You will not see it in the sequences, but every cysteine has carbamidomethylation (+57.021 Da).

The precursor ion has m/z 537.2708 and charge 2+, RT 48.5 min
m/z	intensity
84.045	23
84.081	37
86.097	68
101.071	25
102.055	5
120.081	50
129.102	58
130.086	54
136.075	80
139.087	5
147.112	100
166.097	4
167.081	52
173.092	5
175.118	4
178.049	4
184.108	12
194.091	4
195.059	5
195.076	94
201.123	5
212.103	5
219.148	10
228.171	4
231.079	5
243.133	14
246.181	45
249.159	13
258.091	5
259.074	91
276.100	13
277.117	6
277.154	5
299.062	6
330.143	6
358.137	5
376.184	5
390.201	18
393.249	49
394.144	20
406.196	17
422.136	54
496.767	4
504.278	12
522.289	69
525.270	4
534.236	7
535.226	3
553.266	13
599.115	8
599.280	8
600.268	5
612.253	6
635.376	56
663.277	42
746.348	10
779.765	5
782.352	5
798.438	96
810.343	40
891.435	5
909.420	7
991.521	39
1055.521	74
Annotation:
ion	m/z
y1+	147.112
y6+	798.438
b2-NH3+	259.074
Y immonium	136.075
y4+	522.289
L/I immonium	86.097
y1-H2O+	129.102
y5+	635.376
y1-NH3+	130.086
b3-NH3+	422.136
F immonium	120.081
y3+	393.249
y2+	246.181
b5-H2O+	663.277
b6-H2O+	810.343
K-NH3 immonium	84.081
a1+	101.071
E-H2O immonium	84.045
internal LEF	390.201
internal YLE	406.196
internal LE	243.133
internal YLEF	553.266
internal YL-CO	249.159
b2+	276.100
y4-H2O+	504.278
b4-H2O+	534.236
b7-H2O+	909.420
internal EF	277.117
internal YL	277.154
b2-H2O+	258.091
E immonium	102.055
internal EFV	376.184
b2-CH4SO+	212.103
y2-H2O+	228.171
b4-NH3+	535.226
Shortlist:
- QM[+15.9949]YLEFVK, 99%
Mods: oxidation on M2
Theoretical neutral mass: 1072.5263 Da
Explained intensity: 74%
Cleavages seen: 6 of 7
Taxon: Paramecium tetraurelia
Order not fixed by the main ion series: Q1-M2

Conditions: Biological source: Paramecium tetraurelia. For digestion, trypsin was used. These spectra were measured on timsTOF Pro 2.